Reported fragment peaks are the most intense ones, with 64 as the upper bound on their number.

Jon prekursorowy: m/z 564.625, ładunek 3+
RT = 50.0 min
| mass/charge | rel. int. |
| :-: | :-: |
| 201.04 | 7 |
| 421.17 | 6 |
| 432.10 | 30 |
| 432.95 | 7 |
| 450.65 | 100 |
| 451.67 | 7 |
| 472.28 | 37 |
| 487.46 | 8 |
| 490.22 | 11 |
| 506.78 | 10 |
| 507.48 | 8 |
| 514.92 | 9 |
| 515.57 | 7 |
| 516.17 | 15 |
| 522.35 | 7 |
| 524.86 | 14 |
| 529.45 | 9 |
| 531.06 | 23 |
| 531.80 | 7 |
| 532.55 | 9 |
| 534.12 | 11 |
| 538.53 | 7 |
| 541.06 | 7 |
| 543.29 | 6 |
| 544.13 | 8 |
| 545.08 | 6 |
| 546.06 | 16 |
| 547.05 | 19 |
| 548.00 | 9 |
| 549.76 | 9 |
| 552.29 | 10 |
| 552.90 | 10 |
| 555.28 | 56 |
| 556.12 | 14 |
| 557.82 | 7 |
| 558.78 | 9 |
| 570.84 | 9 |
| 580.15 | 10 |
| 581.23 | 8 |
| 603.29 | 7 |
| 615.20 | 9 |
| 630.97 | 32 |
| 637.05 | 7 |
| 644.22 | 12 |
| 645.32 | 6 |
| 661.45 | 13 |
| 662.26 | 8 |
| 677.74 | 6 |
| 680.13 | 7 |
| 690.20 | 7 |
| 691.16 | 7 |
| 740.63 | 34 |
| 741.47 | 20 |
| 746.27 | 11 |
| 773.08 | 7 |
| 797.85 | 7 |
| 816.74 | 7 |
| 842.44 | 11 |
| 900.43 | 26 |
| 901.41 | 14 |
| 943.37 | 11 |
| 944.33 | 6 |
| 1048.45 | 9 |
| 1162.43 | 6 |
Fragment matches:
- b11^2, 630.97
- y3, 432.10
- y4, 531.06
- b9^2, 524.86
- y10^2, 661.45
- y5, 644.22
- y12^2, 746.27
- b5, 534.12
- y9^2, 580.15
- y8-H2O^2, 506.78
- y9-H2O^2, 570.84
- b9, 1048.45
- parent-H2O^3, 558.78
- b2, 201.04
- y3 13C, 432.95
- y5 13C, 645.32
Best hit: ISVAYQQEELVQER - 0.99
Modified residues: none
Calculated monoisotopic mass: 1690.8526 Da
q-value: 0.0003
Order not fixed by the main ion series: I1-S2, V3-A4, Q6-E9, Q12-R14

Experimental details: Peptides were produced with trypsin as the protease. Fragmentation | CID. Fragment tolerance: 0.5 m/z.